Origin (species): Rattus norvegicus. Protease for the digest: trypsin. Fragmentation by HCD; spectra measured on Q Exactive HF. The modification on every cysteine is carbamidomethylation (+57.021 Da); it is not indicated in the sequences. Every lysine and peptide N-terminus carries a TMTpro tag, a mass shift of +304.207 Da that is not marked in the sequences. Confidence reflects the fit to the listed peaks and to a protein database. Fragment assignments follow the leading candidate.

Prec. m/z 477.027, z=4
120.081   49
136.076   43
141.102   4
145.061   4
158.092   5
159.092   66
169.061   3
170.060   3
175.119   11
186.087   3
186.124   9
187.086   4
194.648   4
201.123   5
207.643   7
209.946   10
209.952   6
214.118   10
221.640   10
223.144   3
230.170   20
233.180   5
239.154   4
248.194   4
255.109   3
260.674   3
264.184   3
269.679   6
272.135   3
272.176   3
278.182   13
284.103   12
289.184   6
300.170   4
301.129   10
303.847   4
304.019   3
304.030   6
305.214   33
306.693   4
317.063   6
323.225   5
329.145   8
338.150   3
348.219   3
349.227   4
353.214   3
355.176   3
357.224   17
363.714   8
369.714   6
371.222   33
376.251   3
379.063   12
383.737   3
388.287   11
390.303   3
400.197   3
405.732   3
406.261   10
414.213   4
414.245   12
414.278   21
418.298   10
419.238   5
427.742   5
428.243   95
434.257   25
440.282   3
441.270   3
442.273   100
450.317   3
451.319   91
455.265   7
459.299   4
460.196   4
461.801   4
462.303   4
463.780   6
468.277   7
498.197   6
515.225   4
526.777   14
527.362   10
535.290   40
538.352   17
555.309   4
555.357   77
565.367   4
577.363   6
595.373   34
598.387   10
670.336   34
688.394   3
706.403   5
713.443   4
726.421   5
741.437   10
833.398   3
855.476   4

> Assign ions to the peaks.
int. GS 145.06
int. QG-CO 158.09
Imm-W 159.09
int. QG 186.09
int. NV-CO 186.12
int. NV 214.12
b1²⁺ 221.64
y2-H2O²⁺ 260.67
y2²⁺ 269.68
int. LW-CO 272.18
b2²⁺ 278.18
y3-H2O²⁺ 289.18
int. LW 300.17
int. WN 301.13
tag ion 305.21
int. NVD 329.15
y4-H2O²⁺ 353.21
b3²⁺ 371.22
int. WNV 400.20
int. LWN 414.21
a1 414.28
b4-H2O²⁺ 419.24
b4²⁺ 428.24
b1 442.27
y1 451.32
int. WNVD 515.23
b6-NH3²⁺ 526.78
a2 527.36
b6²⁺ 535.29
y2 538.35
b2 555.36
y3-H2O 577.36
y3 595.37
y4-NH3 706.40
a3 713.44
b3 741.44
b4 855.48

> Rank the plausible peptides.
HLWNVDLQGSK
Confidence in the match: 99%

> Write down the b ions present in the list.
b1, b2, b3, b4 and b6.

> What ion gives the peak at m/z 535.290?
m/z 535.290 = b6²⁺; the first 6 residues (HLWNVD), charge 2+.

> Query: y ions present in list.
y1, y2 and y3.